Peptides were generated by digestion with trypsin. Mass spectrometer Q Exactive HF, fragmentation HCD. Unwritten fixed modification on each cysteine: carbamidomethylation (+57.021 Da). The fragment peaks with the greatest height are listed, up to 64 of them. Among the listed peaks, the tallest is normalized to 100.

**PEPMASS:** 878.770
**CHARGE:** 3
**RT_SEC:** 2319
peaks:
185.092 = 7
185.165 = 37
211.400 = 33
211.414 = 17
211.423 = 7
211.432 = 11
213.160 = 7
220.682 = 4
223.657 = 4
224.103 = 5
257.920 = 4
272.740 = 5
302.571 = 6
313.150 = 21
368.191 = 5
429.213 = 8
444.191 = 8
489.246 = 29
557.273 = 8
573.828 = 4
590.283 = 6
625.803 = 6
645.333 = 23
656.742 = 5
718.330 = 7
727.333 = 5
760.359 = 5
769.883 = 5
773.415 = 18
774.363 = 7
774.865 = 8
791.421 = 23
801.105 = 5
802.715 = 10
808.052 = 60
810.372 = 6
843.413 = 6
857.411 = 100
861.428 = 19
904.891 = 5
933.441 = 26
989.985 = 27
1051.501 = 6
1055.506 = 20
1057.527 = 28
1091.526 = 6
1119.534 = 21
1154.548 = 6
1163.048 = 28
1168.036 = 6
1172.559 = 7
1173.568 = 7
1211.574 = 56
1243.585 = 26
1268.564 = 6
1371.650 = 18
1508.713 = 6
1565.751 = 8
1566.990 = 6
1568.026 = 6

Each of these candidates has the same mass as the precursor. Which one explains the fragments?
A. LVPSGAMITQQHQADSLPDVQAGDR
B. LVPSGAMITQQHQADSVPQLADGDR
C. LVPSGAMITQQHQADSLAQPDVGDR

Selected: A, LVPSGAMITQQHQADSLPDVQAGDR. b and y ions that find a matching peak: 16 for A, 13 for B and 14 for C.

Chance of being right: 0.99
Ion assignments:
185.09 → int. PS
185.17 → a2
213.16 → b2
313.15 → int. PSGA
429.21 → y8²⁺
444.19 → int. PSGAM
557.27 → int. PSGAMI
645.33 → y6
760.36 → y7
808.05 → y23³⁺
810.37 → y15-NH3²⁺
857.41 → y8
933.44 → y17²⁺
989.99 → y18²⁺
1055.51 → y19²⁺
1057.53 → y10
1119.53 → y21²⁺
1154.55 → y11-H2O
1163.05 → y22²⁺
1172.56 → y11
1173.57 → y11 iso1
1211.57 → y23²⁺
1243.59 → y12
1371.65 → y13
1508.71 → y14